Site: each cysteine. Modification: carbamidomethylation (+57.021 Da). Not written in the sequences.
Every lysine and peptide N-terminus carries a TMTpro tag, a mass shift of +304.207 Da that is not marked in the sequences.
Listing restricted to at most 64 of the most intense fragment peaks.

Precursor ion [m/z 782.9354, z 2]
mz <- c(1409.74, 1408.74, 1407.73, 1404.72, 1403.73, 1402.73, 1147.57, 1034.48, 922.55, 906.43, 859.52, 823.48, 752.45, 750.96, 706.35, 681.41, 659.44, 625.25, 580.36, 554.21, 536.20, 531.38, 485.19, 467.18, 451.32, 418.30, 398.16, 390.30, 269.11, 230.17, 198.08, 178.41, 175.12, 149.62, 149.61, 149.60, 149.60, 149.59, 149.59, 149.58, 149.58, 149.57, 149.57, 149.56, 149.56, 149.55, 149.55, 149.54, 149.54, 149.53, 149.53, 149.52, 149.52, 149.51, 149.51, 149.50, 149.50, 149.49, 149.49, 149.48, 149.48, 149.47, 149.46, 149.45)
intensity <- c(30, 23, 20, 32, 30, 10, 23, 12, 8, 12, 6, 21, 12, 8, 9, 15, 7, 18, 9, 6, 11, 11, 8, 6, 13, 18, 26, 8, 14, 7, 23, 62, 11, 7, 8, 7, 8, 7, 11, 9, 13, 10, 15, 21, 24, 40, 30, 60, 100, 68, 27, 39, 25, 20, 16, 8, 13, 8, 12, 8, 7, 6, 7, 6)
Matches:
1. LLQAETASNSAR (prob. 90%)
Mods: only the fixed ones; Molecular formula: C59[13C]7H114N18[15N]2O23; Monoisotopic mass: 1563.8541 Da; Mass error: +1.4 ppm; Cleavages seen: 5 of 11
What each peak is: 1147.57 = y11; 418.30 = b1; 1034.48 = y10; 906.43 = y9; 531.38 = b2; 175.12 = y1; 706.35 = y7; 390.30 = a1; 659.44 = b3; 859.52 = b5

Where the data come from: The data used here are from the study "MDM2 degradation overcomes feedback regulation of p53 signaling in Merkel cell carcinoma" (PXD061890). Sample: Homo sapiens. Proteins were subjected to digestion with trypsin. Acquisition: HCD on Orbitrap Fusion Lumos.